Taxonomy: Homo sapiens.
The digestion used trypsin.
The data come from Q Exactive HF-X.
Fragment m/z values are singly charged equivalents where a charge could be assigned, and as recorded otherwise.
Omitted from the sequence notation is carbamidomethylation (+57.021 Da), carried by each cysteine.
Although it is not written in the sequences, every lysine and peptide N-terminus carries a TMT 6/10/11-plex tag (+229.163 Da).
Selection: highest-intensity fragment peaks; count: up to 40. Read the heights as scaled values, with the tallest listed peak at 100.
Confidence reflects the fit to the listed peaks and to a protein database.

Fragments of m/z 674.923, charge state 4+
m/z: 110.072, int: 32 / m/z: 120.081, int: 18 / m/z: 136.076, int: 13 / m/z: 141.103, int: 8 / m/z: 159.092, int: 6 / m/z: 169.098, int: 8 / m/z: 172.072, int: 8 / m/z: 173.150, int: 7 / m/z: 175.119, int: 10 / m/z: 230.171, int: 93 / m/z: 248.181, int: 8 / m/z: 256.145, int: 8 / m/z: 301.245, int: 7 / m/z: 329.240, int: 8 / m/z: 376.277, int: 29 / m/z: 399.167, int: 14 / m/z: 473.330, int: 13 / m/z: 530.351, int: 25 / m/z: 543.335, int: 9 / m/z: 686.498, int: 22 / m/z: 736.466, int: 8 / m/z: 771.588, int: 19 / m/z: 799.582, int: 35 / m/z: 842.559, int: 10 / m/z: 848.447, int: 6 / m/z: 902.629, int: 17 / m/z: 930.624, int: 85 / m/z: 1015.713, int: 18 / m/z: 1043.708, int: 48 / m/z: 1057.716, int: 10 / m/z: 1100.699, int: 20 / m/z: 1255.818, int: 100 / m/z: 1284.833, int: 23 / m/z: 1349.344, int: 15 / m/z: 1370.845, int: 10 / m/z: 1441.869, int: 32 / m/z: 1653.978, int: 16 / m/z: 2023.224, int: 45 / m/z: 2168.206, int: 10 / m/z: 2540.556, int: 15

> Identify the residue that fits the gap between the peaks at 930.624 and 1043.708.
They sit 113.084 apart, and that matches leucine or isoleucine (L/I) (residue mass 113.084).

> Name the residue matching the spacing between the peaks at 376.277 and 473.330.
Gap of 97.053 observed, consistent with residue mass 97.053 for proline (P).

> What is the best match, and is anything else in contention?
VKIMLPWDPTGKIGPK (confidence 99%)

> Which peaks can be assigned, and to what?
1255.82 is y8+; 230.17 is whole tag; 930.62 is b4+; 1043.71 is b5+; 799.58 is b3+; 1441.87 is b8+; 376.28 is y1+; 530.35 is y3+; 686.50 is b2+; 771.59 is a3+; 1015.71 is a5+; 902.63 is a4+; 1653.98 is y11+; 399.17 is PWD internal; 473.33 is y2+; 1370.85 is y9+; 1057.72 is y6+; 329.24 is b1+; 301.25 is a1+; 159.09 is imm(W)

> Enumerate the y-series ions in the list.
y1, y2, y3, y6, y8, y9 and y11.

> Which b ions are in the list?
b1, b2, b3, b4, b5 and b8.

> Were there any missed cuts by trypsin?
2, on the C-terminal side of K2 and K12.

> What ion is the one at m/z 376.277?
The signal at m/z 376.277 corresponds to y1+, namely the last residue (K), charge 1+.